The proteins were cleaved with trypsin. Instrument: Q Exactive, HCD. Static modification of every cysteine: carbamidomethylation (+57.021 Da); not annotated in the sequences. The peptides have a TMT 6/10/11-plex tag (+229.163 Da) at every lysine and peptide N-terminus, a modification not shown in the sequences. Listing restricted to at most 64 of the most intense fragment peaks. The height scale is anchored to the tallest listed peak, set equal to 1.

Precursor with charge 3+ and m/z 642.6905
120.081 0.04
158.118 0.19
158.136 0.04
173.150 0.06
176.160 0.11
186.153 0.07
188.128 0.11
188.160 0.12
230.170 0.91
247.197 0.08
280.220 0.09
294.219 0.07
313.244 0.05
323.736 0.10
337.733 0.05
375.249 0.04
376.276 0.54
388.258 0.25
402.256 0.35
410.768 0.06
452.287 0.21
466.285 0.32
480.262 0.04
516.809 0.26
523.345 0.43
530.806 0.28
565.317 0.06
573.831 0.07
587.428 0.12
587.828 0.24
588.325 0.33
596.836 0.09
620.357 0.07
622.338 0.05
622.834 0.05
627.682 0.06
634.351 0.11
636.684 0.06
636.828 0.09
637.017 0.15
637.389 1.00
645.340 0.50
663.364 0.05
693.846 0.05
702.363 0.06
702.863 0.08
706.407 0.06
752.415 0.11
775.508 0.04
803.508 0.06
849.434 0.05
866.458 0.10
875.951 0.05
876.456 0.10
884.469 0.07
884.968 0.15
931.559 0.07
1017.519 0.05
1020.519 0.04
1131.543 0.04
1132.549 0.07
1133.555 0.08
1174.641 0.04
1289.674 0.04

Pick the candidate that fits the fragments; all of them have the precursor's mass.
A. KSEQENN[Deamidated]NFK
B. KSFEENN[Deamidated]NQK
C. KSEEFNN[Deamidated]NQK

Answer: A
Matches (b and y ions) = 18 for A, 4 for B and 6 for C.

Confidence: 99%
Peak labels:
120.081  imm F
230.170  cleaved tag
294.219  b1^2+
337.733  b2^2+
376.276  y1
402.256  b3^2+
466.285  b4^2+
523.345  y2
530.806  b5^2+
587.428  b1
587.828  b6^2+
588.325  b6^2+ 13C
620.357  y3-NH3
636.684  prec-H2O^3+
636.828  b7-NH3^2+
637.017  prec-NH3^3+
637.389  y3
645.340  b7^2+
693.846  b8-NH3^2+
702.363  b8^2+
702.863  b8^2+ 13C
752.415  y4
775.508  a3
803.508  b3
849.434  y5-NH3
866.458  y5
931.559  b4
1174.641  b6
1289.674  b7